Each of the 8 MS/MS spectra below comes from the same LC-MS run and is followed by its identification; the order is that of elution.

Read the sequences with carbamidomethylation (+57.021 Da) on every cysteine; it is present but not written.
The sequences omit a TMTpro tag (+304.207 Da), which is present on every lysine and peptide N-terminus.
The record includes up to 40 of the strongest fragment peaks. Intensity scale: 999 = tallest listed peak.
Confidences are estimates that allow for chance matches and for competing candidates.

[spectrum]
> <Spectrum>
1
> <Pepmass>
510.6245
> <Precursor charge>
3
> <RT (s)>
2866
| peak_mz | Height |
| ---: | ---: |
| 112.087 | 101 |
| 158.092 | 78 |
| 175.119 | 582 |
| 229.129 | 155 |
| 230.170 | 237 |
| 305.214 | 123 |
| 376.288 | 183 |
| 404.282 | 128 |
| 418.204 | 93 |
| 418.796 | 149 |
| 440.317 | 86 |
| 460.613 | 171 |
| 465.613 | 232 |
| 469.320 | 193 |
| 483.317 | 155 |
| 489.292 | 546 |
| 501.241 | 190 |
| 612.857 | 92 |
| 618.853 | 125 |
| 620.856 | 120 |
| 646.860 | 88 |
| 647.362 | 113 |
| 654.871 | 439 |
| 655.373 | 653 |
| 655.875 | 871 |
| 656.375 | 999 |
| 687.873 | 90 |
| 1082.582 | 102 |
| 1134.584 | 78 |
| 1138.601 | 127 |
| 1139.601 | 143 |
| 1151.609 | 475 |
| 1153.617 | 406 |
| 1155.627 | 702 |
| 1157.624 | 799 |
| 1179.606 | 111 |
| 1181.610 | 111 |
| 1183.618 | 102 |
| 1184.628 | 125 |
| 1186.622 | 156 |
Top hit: VKEM(+15.99)NER (confidence 90%)
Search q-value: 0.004
Ions assigned: 175.119 (y1) | 418.204 (y3) | 404.282 (b1) | 418.796 (b2^2) | 483.317 (b3^2) | 158.092 (y1-NH3) | 501.241 (y4-CH4SO) | 376.288 (a1) | 489.292 (p-CH4SO^3) | 112.087 (imm. R-NH3) | 305.214 (cleaved tag)

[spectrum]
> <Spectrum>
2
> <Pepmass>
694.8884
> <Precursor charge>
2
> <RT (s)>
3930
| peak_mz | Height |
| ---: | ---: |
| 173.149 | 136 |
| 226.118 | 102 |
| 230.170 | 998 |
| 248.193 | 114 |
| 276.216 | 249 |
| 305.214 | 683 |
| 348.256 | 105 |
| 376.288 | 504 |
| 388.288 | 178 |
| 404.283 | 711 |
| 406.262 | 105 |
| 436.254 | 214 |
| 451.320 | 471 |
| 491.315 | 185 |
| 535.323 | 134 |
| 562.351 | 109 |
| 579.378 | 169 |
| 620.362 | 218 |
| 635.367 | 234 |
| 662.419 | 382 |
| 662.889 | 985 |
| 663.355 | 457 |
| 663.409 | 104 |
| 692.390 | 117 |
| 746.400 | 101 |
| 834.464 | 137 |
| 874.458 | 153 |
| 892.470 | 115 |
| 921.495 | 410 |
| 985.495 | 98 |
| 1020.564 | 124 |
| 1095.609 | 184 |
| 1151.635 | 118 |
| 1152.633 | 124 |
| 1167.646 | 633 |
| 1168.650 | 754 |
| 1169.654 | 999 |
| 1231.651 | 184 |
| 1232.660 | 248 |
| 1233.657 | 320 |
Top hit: VSGDM(+15.99)QK (confidence 99%)
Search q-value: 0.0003
Ions assigned: 451.320 (y1) | 579.378 (y2) | 985.495 (y6) | 404.283 (b1) | 491.315 (b2) | 562.351 (y2-NH3) | 662.419 (y3-CH4SO) | 834.464 (y5-CH4SO) | 921.495 (y6-CH4SO) | 746.400 (b5-CH4SO) | 874.458 (b6-CH4SO) | 376.288 (a1) | 662.889 (p-CH4SO^2) | 305.214 (cleaved tag)

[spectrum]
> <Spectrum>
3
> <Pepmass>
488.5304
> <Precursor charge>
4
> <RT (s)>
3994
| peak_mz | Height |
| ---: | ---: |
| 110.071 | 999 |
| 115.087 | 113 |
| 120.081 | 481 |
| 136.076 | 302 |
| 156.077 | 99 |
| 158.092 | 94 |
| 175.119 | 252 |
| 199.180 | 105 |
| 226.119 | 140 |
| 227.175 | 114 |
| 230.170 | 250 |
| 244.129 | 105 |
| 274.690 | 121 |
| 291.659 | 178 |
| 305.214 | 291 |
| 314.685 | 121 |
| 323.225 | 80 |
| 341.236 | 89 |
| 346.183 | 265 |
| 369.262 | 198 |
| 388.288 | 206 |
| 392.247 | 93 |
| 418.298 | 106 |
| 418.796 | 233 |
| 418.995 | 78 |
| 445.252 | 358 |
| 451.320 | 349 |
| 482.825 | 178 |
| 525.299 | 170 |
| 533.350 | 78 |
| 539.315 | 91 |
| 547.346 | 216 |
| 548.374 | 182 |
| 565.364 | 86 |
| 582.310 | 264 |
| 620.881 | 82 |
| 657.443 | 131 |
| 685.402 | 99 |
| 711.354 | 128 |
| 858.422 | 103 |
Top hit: KVQEFEHVNGR (confidence 99%)
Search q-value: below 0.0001
Ions assigned: 175.119 (y1) | 346.183 (y3) | 445.252 (y4) | 582.310 (y5) | 291.659 (y5^2) | 711.354 (y6) | 858.422 (y7) | 369.262 (b1^2) | 418.796 (b2^2) | 482.825 (b3^2) | 547.346 (b4^2) | 620.881 (b5^2) | 685.402 (b6^2) | 158.092 (y1-NH3) | 110.071 (imm. H) | 120.081 (imm. F) | 305.214 (cleaved tag)

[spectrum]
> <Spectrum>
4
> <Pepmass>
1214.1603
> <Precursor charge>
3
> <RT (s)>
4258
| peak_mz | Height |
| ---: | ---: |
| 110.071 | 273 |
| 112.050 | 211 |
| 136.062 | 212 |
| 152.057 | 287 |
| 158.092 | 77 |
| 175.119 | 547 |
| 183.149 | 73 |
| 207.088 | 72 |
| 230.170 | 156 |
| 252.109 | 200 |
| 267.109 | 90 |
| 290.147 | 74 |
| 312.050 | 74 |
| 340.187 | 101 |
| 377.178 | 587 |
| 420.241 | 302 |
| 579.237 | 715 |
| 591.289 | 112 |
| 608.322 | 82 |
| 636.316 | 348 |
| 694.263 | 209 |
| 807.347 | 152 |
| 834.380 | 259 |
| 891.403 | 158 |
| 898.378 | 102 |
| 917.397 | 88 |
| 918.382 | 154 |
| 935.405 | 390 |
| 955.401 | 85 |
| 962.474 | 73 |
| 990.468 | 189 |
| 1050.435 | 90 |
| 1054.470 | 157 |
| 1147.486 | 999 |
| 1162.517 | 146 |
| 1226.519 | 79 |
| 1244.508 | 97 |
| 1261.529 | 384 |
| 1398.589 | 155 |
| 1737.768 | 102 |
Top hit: DTDM(+15.99)DGVGDQCDNCPLEHNPDQLDSDSDR (confidence 99%)
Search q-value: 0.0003
Ions assigned: 175.119 (y1) | 290.147 (y2) | 377.178 (y3) | 579.237 (y5) | 694.263 (y6) | 807.347 (y7) | 935.405 (y8) | 1050.435 (y9) | 1147.486 (y10) | 1261.529 (y11) | 1398.589 (y12) | 1737.768 (y15) | 420.241 (b1) | 636.316 (b3) | 898.378 (b5) | 955.401 (b6) | 1054.470 (b7) | 1226.519 (b9) | 158.092 (y1-NH3) | 917.397 (y8-H2O) | 918.382 (y8-NH3) | 1244.508 (y11-NH3) | 834.380 (b5-CH4SO) | 891.403 (b6-CH4SO) | 990.468 (b7-CH4SO) | 1162.517 (b9-CH4SO) | 608.322 (a3) | 252.109 (internal-HN) | 267.109 (internal-EH) | 340.187 (internal-PLE) | 591.289 (internal-PLEHN) | 110.071 (imm. H)

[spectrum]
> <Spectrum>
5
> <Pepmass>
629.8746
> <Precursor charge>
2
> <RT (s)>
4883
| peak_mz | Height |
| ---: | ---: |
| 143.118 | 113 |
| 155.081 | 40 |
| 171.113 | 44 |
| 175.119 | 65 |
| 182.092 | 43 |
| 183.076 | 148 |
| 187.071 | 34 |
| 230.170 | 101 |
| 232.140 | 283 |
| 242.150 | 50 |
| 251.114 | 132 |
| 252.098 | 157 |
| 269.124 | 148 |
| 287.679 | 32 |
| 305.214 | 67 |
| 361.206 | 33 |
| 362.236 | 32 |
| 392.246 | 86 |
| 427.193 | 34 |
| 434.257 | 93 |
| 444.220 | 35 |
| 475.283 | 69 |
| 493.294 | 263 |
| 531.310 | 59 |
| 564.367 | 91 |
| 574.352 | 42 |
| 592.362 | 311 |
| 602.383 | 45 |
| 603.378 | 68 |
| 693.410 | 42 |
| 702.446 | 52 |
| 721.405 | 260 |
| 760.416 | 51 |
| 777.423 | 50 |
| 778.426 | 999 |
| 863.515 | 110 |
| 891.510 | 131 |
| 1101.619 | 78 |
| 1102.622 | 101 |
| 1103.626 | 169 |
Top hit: GIQVLPDGR (confidence 90%)
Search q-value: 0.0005
Ions assigned: 175.119 (y1) | 232.140 (y2) | 444.220 (y4) | 362.236 (b1) | 603.378 (b3) | 702.446 (b4) | 427.193 (y4-NH3) | 305.214 (cleaved tag)

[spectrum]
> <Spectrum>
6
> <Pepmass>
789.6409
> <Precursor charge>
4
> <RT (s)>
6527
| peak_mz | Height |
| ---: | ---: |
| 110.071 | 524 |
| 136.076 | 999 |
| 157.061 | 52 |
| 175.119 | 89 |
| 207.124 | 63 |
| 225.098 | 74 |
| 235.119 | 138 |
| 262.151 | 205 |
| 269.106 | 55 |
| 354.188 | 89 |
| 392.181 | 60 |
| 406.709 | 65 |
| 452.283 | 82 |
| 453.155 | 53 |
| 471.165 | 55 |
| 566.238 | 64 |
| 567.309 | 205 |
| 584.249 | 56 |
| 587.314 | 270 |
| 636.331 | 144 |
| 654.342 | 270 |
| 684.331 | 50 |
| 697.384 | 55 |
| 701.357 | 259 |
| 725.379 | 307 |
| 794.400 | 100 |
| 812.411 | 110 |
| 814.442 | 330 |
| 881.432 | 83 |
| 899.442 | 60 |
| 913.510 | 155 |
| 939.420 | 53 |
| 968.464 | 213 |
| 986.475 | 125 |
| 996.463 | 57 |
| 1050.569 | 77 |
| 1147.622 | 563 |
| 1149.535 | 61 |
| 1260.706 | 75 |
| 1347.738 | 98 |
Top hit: FDSASSSYYLDMHSLPHVINPVESR (confidence 99%)
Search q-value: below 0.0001
Ions assigned: 175.119 (y1) | 262.151 (y2) | 587.314 (y5) | 701.357 (y6) | 814.442 (y7) | 913.510 (y8) | 1050.569 (y9) | 1147.622 (y10) | 1260.706 (y11) | 1347.738 (y12) | 452.283 (b1) | 567.309 (b2) | 654.342 (b3) | 725.379 (b4) | 812.411 (b5) | 899.442 (b6) | 986.475 (b7) | 1149.535 (b8) | 684.331 (y6-NH3) | 636.331 (b3-H2O) | 794.400 (b5-H2O) | 881.432 (b6-H2O) | 968.464 (b7-H2O) | 939.420 (b14-H2O^2) | 697.384 (a4) | 207.124 (internal-PH-CO) | 225.098 (internal-HS) | 235.119 (internal-PH) | 269.106 (internal-MH) | 392.181 (internal-YLD) | 471.165 (internal-DMHS) | 110.071 (imm. H) | 136.076 (imm. Y)

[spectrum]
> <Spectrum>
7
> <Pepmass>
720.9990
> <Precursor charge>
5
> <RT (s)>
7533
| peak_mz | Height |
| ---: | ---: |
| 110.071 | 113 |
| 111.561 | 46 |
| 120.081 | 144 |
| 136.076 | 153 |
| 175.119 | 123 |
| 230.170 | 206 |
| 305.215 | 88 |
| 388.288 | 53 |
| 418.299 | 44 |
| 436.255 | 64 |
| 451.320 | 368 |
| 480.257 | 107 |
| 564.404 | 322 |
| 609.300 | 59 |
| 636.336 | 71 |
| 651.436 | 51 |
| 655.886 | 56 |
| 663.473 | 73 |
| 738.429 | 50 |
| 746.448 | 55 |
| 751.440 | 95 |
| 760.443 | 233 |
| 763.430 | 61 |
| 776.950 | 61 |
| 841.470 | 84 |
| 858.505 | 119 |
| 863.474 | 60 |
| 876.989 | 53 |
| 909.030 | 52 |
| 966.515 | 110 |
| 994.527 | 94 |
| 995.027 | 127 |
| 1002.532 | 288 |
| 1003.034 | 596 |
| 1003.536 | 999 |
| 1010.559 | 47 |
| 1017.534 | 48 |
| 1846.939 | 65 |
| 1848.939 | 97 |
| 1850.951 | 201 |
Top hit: IDGSLVIRPYTPVTSDEDQGYVDLVIK (confidence 90%)
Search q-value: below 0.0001
Ions assigned: 451.320 (y1) | 564.404 (y2) | 663.473 (y3) | 418.299 (b1) | 760.443 (b11^2) | 858.505 (b13^2) | 909.030 (b14^2) | 751.440 (b11-H2O^2) | 136.076 (imm. Y) | 305.215 (cleaved tag)

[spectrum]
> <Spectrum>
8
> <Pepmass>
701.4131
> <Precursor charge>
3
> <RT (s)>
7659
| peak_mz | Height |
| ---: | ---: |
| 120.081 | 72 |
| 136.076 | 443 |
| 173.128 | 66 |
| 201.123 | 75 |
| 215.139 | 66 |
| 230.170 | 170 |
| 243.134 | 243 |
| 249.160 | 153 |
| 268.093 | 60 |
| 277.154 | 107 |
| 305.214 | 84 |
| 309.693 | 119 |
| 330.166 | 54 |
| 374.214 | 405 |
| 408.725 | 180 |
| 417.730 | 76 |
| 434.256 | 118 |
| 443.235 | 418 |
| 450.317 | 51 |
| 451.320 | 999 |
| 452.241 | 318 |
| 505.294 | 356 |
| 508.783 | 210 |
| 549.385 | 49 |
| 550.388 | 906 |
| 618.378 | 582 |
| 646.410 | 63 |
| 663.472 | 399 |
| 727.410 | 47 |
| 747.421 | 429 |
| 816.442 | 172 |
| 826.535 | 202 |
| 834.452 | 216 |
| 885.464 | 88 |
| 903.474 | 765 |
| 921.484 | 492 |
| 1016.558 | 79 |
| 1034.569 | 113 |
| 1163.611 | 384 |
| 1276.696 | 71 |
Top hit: EALESSLELYLVK (confidence 99%)
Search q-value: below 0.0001
Ions assigned: 451.320 (y1) | 550.388 (y2) | 663.472 (y3) | 826.535 (y4) | 434.256 (b1) | 505.294 (b2) | 618.378 (b3) | 747.421 (b4) | 834.452 (b5) | 921.484 (b6) | 1034.569 (b7) | 1163.611 (b8) | 1276.696 (b9) | 816.442 (b5-H2O) | 903.474 (b6-H2O) | 1016.558 (b7-H2O) | 173.128 (internal-SL-CO) | 201.123 (internal-SL) | 215.139 (internal-LE-CO) | 243.134 (internal-LE) | 249.160 (internal-LY-CO) | 277.154 (internal-LY) | 330.166 (internal-LES) | 136.076 (imm. Y) | 305.214 (cleaved tag)

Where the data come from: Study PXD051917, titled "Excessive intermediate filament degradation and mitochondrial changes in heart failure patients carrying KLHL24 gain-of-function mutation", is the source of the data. The origin of the sample is Homo sapiens. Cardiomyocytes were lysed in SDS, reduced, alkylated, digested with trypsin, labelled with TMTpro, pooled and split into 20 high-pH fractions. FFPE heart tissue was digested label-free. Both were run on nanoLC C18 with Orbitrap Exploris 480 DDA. Protease for the digest: trypsin. Spectra from Orbitrap Exploris 480, fragmentation method HCD.